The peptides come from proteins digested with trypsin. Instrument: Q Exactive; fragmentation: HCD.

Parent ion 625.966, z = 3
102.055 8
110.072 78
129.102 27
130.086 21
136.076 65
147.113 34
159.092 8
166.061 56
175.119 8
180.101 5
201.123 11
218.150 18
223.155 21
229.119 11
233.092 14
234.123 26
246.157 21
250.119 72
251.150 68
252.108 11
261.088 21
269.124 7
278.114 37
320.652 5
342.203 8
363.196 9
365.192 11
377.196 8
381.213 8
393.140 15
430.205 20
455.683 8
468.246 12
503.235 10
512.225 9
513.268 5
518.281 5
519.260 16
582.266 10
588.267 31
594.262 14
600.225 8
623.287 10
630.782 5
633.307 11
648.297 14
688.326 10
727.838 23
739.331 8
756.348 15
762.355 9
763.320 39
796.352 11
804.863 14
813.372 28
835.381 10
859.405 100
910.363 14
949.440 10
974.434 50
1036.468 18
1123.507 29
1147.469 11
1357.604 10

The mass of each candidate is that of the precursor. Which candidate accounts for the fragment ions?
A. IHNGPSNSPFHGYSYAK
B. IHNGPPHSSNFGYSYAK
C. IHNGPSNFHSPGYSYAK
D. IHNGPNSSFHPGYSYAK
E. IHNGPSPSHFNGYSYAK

B
Count of matched b and y ions: 13 for A, 18 for B, 13 for C, 14 for D and 14 for E.

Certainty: very strong
Annotation: 110.072: imm H; 251.150: b2; 136.076: imm Y; 147.113: y1; 588.267: y16³⁺; 1123.507: y10; 813.372: y15²⁺; 129.102: y1-H2O; 727.838: y13²⁺; 223.155: a2; 130.086: y1-NH3; 218.150: y2; 1036.468: y9; 519.260: b5; 756.348: y14²⁺; 804.863: y15-NH3²⁺; 468.246: y4; 252.108: internal HN; 365.192: b3; 201.123: y2-NH3; 688.326: y6; 1357.604: y12; 623.287: b12²⁺; 949.440: y8; 739.331: b14-H2O²⁺; 381.213: y3; 377.196: b7²⁺; 269.124: internal NGP; 630.782: y11²⁺